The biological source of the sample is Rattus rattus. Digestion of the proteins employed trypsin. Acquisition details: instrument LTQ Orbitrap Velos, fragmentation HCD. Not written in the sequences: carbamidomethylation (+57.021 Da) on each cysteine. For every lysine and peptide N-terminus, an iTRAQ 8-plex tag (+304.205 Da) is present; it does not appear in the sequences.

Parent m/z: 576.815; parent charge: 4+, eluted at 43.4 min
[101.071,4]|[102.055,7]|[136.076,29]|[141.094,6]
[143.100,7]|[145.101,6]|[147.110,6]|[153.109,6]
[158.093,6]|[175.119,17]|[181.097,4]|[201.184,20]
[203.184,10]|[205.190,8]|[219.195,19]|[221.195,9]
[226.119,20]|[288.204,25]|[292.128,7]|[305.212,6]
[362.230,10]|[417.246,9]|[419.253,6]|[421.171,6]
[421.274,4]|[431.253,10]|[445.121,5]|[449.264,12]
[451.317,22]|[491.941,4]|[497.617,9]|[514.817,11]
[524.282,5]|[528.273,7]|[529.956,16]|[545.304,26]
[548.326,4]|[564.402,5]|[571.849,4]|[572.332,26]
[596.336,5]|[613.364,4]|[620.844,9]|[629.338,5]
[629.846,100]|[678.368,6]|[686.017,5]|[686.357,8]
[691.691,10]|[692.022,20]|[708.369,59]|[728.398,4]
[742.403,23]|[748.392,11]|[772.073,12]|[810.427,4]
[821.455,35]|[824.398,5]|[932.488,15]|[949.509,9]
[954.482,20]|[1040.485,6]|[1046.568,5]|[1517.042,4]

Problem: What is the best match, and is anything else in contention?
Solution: GSFKDDPQLYQEIR (confident, 99%)

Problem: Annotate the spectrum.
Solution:
- y1, 175.119
- y2, 288.204
- y3, 417.246
- y4, 545.304
- y5, 708.369
- y6, 821.455
- y7, 949.509
- y8, 1046.568
- b1, 362.230
- b2, 449.264
- b3, 596.336
- b4^2+, 514.817
- b5^2+, 572.332
- b6^2+, 629.846
- b7^2+, 678.368
- b8^2+, 742.403
- y1-NH3, 158.093
- y4-NH3, 528.273
- y7-NH3, 932.488
- b2-H2O, 431.253
- b6-H2O^2+, 620.844
- a2, 421.274
- internal-PQ, 226.119
- internal-YQ, 292.128
- internal-YQE, 421.171
- internal-KD, 548.326
- internal-FKDD, 810.427
- immonium Q, 101.071
- immonium E, 102.055
- immonium Y, 136.076
- tag ion, 305.212